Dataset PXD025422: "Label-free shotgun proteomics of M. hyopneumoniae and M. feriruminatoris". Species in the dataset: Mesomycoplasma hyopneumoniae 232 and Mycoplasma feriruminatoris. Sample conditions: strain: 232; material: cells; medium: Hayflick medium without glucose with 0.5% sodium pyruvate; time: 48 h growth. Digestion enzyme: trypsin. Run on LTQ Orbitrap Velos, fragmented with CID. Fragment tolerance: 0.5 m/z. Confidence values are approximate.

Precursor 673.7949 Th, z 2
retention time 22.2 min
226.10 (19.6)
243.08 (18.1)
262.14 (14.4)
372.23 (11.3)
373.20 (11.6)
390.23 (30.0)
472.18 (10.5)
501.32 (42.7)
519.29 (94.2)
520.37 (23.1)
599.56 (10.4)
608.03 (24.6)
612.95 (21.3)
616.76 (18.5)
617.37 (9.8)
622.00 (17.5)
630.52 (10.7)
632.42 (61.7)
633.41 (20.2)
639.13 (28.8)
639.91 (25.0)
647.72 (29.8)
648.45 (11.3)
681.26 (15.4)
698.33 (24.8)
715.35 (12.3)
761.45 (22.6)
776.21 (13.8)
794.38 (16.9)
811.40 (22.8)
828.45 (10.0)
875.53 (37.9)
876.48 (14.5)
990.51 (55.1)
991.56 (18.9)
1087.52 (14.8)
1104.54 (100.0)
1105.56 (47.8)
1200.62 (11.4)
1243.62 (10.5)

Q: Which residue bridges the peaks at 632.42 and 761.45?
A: Here the gap is 129.03, a match for glutamate (E) with its residue mass of 129.04.

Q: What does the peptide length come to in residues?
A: Peptide length = 11 residues.

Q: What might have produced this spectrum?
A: NQNDNEIEQDK 99%

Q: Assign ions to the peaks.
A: 226.10 is b2-NH3, 243.08 is b2, 262.14 is y2, 372.23 is y3-H2O or y6-H2O(2+), 373.20 is y3-NH3, 390.23 is y3, 472.18 is b4, 501.32 is y4-H2O, 519.29 is y4, 520.37 is y4 M+1, 616.76 is y10(2+), 632.42 is y5, 633.41 is y5 M+1, 698.33 is b6-NH3, 715.35 is b6, 761.45 is y6, 811.40 is b7-NH3, 828.45 is b7, 875.53 is y7, 876.48 is y7 M+1, 990.51 is y8, 991.56 is y8 M+1, 1087.52 is y9-NH3, 1104.54 is y9, 1105.56 is y9 M+1, 1200.62 is b10

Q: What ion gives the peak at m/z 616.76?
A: m/z 616.76: y10(2+), the last 10 residues (QNDNEIEQDK), charge 2+.

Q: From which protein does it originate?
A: Trigger factor (tig, Q601G9, Mesomycoplasma hyopneumoniae), residues 436 to 446.